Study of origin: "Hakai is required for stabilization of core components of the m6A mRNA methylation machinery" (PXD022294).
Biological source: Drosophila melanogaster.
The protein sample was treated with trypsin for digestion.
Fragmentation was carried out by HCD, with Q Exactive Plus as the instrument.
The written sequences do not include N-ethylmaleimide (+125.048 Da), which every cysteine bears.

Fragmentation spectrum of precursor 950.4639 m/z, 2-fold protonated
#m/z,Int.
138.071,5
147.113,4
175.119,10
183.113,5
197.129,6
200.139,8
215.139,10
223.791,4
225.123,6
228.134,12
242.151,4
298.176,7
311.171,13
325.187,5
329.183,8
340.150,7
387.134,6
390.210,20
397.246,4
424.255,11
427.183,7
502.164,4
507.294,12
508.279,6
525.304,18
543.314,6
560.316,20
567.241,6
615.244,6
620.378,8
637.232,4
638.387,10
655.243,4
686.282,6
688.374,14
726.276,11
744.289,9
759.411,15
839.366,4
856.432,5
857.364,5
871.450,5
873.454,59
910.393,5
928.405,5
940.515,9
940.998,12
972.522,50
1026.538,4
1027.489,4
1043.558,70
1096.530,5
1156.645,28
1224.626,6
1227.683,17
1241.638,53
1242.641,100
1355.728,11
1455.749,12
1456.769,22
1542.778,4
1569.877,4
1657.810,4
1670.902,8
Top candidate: ELDSCALAVNAQGLSQR - almost certain
Modifications: only the fixed ones
Monoisotopic mass: 1898.9156 Da
Precursor mass error: -1.3 ppm
Share of listed intensity explained: 52%
Bonds covered: 13 of 16
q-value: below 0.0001
Precursor neutral mass: 1898.913 Da
Residues whose order the peaks leave open: E1-L2, G13-L14, S15-Q16
Matched peaks: {"y1 +R": 175.119, "y3 +SQ": 390.210, "y5 +GL": 560.316, "y6 +Q": 688.374, "y7 +A": 759.411, "y8 +N": 873.454, "y9 +V": 972.522, "y10 +A": 1043.558, "y11 +L": 1156.645, "y12 +A": 1227.683, "y13 +C": 1455.749, "y14 +S": 1542.778, "y15 +D": 1657.810, "b6": 744.289, "b7 +L": 857.364, "b8 +A": 928.405, "y8-NH3": 856.432, "y10-NH3": 1026.538, "b2-H2O": 225.123, "b3-H2O": 340.150, "b4-H2O": 427.183, "b5-H2O": 655.243, "b6-H2O": 726.276, "b7-H2O": 839.366, "b8-H2O": 910.393, "a2": 215.139, "int(LSQ-H2O)": 311.171, "int(LSQ)": 329.183, "int(SCA)": 387.134, "int(DSCA)": 502.164}